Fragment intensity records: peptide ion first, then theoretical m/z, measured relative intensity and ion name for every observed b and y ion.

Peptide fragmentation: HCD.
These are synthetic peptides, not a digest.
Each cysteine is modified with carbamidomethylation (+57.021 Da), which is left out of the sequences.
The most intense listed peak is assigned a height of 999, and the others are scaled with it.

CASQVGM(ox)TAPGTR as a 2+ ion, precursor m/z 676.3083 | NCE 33
175.119   227 = y1
333.188   46 = y3
430.241   850 = y4
501.278   333 = y5
602.326   210 = y6
603.255   112 = b6
749.361   132 = y7
806.383   999 = y8
905.451   425 = y9
1033.510   146 = y10
1120.542   309 = y11

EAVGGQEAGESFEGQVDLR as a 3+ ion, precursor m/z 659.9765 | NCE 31
175.119   669 = y1
201.087   219 = b2
288.203   779 = y2
300.155   119 = b3
315.682   12 = y5^2+
344.193   81 = y6^2+
357.177   67 = b4
403.230   291 = y3
482.248   29 = y8^2+
502.298   201 = y4
542.257   177 = b6
630.357   210 = y5
671.299   129 = b7
687.378   999 = y6
742.337   156 = b8
782.866   14 = y14^2+
816.421   445 = y7
839.887   43 = y16^2+
928.401   86 = b10
963.489   96 = y8
1015.433   63 = b11
1050.521   149 = y9
1179.564   31 = y10
1236.585   81 = y11
1291.544   10 = b13
1307.623   18 = y12
1436.665   3 = y13

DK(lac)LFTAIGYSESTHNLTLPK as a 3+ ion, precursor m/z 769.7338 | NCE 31
147.113   172 = y1
244.166   803 = y2
316.150   999 = b2
339.179   20 = b5^2+
357.250   87 = y3
429.234   398 = b3
458.297   56 = y4
505.785   26 = y9^2+
571.381   57 = y5
576.303   84 = b4
584.798   21 = b10^2+
613.822   103 = y11^2+
685.424   25 = y6
695.354   73 = y12^2+
723.865   179 = y13^2+
780.407   29 = y14^2+
815.925   184 = y15^2+
822.483   66 = y7
866.449   140 = y16^2+
923.531   8 = y8
925.452   11 = b16^2+
939.983   47 = y17^2+
996.525   49 = y18^2+
1010.563   100 = y9
1032.518   35 = b18^2+
1096.583   17 = y19^2+
1139.605   213 = y10
1168.589   34 = b10
1226.638   90 = y11
1389.701   79 = y12
1446.722   123 = y13

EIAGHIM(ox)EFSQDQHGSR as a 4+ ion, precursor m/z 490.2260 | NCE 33
175.119   614 = y1
228.619   363 = y4^2+
243.134   62 = b2
262.151   148 = y2
292.649   147 = y5^2+
319.172   999 = y3
350.162   159 = y6^2+
371.193   26 = b4
414.191   120 = y7^2+
456.231   839 = y4
457.707   656 = y8^2+
529.904   274 = y13^3+
531.242   366 = y9^2+
548.911   278 = y14^3+
572.590   496 = y15^3+
584.290   493 = y5
595.763   96 = y10^2+
630.290   81 = b11^2+
669.281   274 = y11^2+
699.317   719 = y6
725.823   202 = y12^2+
794.352   27 = y13^2+
827.375   272 = y7
914.407   496 = y8
1061.476   206 = y9
1190.518   163 = y10

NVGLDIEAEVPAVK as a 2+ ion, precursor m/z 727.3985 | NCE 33
147.113   42 = y1
214.119   581 = b2
246.181   85 = y2
271.140   301 = b3
317.218   35 = y3
384.224   32 = b4
414.271   999 = y4
499.251   61 = b5
513.340   170 = y5
612.335   15 = b6
642.382   80 = y6
713.419   225 = y7
842.462   252 = y8
941.457   7 = b9
955.546   143 = y9
1040.526   7 = b10
1070.573   252 = y10
1183.657   55 = y11
1240.678   322 = y12

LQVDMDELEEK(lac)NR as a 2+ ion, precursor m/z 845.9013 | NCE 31
175.119   254 = y1
242.150   999 = b2
289.162   138 = y2
456.245   68 = b4
489.278   125 = y3
495.249   234 = y7^2+
587.286   42 = b5
618.321   175 = y4
725.330   25 = y11^2+
747.363   191 = y5
758.845   56 = b12^2+
789.359   20 = y12^2+
831.355   29 = b7
860.447   146 = y6
944.439   9 = b8
989.490   236 = y7
1104.517   324 = y8
1202.525   3 = b10
1235.557   174 = y9
1350.584   434 = y10
1449.653   468 = y11

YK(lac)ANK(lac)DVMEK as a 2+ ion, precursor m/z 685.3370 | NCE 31
147.113   202 = y1
276.155   126 = y2
364.187   449 = b2
375.195   2 = b5^2+
407.196   172 = y3
432.709   27 = b6^2+
435.224   148 = b3
506.264   185 = y4
547.763   2 = b8^2+
549.267   41 = b4
603.805   111 = y9^2+
621.291   152 = y5
749.383   23 = b5
821.407   103 = y6
864.410   29 = b6
935.450   261 = y7
963.478   23 = b7
1006.487   999 = y8
1094.519   4 = b8
1206.604   73 = y9
1223.561   2 = b9

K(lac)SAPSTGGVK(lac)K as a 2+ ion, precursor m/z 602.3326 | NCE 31
147.113   420 = y1
288.155   343 = b2
331.198   325 = y6^2+
347.229   269 = y2
359.193   697 = b3
423.240   231 = y8^2+
446.297   32 = y3
458.759   161 = y9^2+
503.319   21 = y4
543.277   45 = b5
560.340   310 = y5
661.388   95 = y6
701.346   13 = b7
748.420   157 = y7
845.473   999 = y8
857.436   29 = b9
916.510   430 = y9
1003.542   239 = y10
1057.552   35 = b10